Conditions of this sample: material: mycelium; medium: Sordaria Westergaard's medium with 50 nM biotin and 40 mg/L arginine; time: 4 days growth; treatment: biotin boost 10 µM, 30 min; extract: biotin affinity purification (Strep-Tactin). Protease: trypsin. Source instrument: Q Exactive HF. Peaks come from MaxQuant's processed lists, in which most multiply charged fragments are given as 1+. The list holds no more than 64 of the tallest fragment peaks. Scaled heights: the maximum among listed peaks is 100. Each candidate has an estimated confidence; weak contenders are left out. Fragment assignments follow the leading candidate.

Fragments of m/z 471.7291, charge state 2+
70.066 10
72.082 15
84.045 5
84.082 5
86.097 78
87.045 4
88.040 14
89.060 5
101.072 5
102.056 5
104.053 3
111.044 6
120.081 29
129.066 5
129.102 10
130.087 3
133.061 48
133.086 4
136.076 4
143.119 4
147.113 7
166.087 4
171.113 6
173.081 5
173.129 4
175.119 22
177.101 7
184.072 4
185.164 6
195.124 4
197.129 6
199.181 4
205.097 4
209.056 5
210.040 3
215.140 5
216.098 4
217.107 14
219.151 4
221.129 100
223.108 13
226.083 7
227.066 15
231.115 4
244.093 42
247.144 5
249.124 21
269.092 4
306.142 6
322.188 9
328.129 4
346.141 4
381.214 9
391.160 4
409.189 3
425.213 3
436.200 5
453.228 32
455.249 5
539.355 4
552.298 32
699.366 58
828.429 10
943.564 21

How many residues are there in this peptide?
Residues: 7.

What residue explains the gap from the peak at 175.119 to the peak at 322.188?
gap=147.069; residue=phenylalanine (F); residue mass=147.068

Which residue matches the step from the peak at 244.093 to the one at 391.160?
Measured gap 147.067 versus residue mass 147.068: a match to phenylalanine (F).

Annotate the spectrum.
| m/z | ion |
|---|---|
| 175.119 | y1 +R |
| 322.188 | y2 +F |
| 453.228 | y3 +M |
| 552.298 | y4 +V |
| 699.366 | y5 +F |
| 244.093 | b2 +DQ |
| 391.160 | b3 +F |
| 436.200 | y3-NH3 |
| 226.083 | b2-H2O |
| 227.066 | b2-NH3 |
| 88.040 | a1 |
| 216.098 | a2 |
| 72.082 | V immonium |
| 84.045 | Q-NH3 immonium |
| 101.072 | Q immonium |
| 104.053 | M immonium |
| 120.081 | F immonium |

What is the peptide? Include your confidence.
DQFVMFR
Estimated confidence: very high
Could also be: -

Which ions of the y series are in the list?
y1, y2, y3, y4 and y5.